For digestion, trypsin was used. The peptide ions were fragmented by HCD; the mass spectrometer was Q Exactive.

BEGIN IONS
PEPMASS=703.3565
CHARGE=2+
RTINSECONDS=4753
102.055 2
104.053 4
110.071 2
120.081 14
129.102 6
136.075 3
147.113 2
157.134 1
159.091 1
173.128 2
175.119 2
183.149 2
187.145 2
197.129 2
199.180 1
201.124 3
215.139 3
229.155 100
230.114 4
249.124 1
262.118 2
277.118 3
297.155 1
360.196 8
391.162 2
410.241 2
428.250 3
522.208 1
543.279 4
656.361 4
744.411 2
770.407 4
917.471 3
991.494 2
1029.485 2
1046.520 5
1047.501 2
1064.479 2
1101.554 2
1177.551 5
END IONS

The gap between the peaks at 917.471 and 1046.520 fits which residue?
Between the peaks lies a gap of 129.049, matching glutamate (E), for which the residue mass is 129.043.

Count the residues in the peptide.
Residue count: 12.

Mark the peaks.
229.16: y2
360.20: y3
428.25: b4
543.28: b5
656.36: b6
770.41: b7
917.47: b8
1046.52: b9
1177.55: b10
297.16: b3-H2O
410.24: b4-H2O
1029.49: b9-NH3
249.12: internal FE-CO
262.12: internal NF
277.12: internal FE
391.16: internal NFE
102.06: imm(E)
104.05: imm(M)
120.08: imm(F)

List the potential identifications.
DAKLDINFEMPL
Estimated probability: 99%